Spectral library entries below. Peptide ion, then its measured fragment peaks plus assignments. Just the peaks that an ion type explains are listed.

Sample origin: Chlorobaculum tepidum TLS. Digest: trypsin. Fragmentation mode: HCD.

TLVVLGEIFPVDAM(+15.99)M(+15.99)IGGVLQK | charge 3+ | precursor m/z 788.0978
185.165 12 int LV-28
187.071 14 int GE
187.144 71 a2
197.128 25 b2-18
213.159 17 int LV
215.139 100 b2
228.134 12 int IGG
233.164 11 int IF-28
242.150 12 int LQ
243.134 8 int EI
245.127 10 int FP
257.161 12 y2-18
258.145 23 y2-17
261.160 14 int IF
275.172 12 y2
296.196 13 b3-18
300.156 41 int LGE
312.155 26 int PVD
314.207 65 b3
334.104 9 int DAM(+15.99)
383.193 11 int PVDA
388.256 27 y3
399.223 9 int VLGE
413.276 19 b4
447.224 13 int GEIF
459.224 8 int FPVD
508.349 8 b5-18
530.229 9 int PVDAM(+15.99)
544.345 17 y5
601.367 50 y6
663.856 15 y13-64^2+
694.416 8 b7-18
695.857 13 y13^2+
712.425 15 b7
714.448 16 y7
861.488 13 y8
1130.591 14 y11-64
1194.583 8 y11
1195.583 9 y11 iso1
1326.710 23 y13-64
1390.703 17 y13
1391.707 17 y13 iso1
Match probability: 99%